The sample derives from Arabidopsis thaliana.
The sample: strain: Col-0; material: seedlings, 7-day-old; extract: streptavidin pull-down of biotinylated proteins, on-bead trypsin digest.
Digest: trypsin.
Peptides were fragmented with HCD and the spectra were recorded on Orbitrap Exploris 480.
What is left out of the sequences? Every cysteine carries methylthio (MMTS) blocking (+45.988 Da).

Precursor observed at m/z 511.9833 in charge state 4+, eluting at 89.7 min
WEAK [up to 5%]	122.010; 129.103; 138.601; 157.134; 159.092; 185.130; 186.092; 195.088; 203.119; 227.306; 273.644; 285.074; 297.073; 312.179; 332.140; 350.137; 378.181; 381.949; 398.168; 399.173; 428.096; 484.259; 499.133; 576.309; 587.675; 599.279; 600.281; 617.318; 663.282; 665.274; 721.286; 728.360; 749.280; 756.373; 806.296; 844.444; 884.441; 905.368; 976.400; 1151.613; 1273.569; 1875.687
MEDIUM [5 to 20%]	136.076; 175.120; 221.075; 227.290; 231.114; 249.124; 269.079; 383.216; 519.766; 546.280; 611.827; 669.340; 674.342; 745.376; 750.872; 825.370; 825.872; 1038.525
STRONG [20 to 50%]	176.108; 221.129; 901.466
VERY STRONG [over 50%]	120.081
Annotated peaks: 175.120 y_1, 312.179 y_2, 383.216 y_3, 546.280 y_4, 273.644 y_4(2+), 617.318 y_5, 674.342 y_6, 745.376 y_7, 844.444 y_8, 901.466 y_9, 1038.525 y_10, 519.766 y_10(2+), 1151.613 y_11, 576.309 y_11(2+), 611.827 y_12(2+), 669.340 y_13(2+), 750.872 y_14(2+), 825.370 y_15(2+), 249.124 b_2, 884.441 y_9-NH3, 231.114 b_2-H2O, 378.181 b_3-H2O, 221.129 a_2, 157.134 int(AL-CO), 185.130 int(AL), 195.088 int(HG), 269.079 int(FC-CO), 297.073 int(FC), 350.137 int(YDA), 428.096 int(CYD), 499.133 int(CYDA), 120.081 immonium F, 136.076 immonium Y, 825.872 y_15(2+) isotope
Interpretation: FTFCYDALHGVAGAYAHR, almost certain
Chemical formula: C93H129N25O24S2; Calculated monoisotopic mass: 2043.9084 Da; Backbone bonds with an ion: 16 of 17; Measured neutral mass: 2043.904 Da